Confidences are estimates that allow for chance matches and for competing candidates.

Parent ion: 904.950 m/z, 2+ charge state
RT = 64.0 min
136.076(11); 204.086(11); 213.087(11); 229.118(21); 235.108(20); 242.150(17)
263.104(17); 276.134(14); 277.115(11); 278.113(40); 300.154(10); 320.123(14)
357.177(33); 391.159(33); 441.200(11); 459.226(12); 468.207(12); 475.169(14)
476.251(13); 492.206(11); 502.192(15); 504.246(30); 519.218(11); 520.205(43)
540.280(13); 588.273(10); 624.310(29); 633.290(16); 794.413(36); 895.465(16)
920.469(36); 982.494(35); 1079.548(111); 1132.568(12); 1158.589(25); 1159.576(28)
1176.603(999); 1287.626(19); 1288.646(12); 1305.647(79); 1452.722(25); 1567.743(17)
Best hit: GAIDFQ[Deamidated]PPSTGLGTYAGR
Confidence in the match: 90%
Lower-ranked matches: none found
PTMs: deamidation on Q6
Cleavages seen: 9 of 17
From protein: Transketolase (SMACR_04018, A0A8S8ZPE7)
Position in protein: 394-411
Observed mass: 1807.885 Da
Interpreted peaks: y6 = 624.310, y8 = 794.413, y9 = 895.465, y10 = 982.494, y11 = 1079.548, y11(2+) = 540.280, y12 = 1176.603, y13 = 1305.647, y14 = 1452.722, y15 = 1567.743, b3 = 242.150, b4 = 357.177, b5 = 504.246, b6 = 633.290, y12-H2O = 1158.589, y12-NH3 = 1159.576, y13-H2O = 1287.626, a5 = 476.251, ID internal = 229.118, YA internal = 235.108, DF internal = 263.104, AID internal = 300.154, immonium Y = 136.076

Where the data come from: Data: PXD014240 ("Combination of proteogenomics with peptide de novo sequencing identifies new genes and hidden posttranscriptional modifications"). Origin (species): Sordaria macrospora. Sample details: strain: R19027 (wild type); genotype: wild type; genome: PRJNA391581; material: mycelium; time: 7 days; medium: BMM liquid medium; method: trypsin digestion, pH 8. Proteolysis was carried out with trypsin.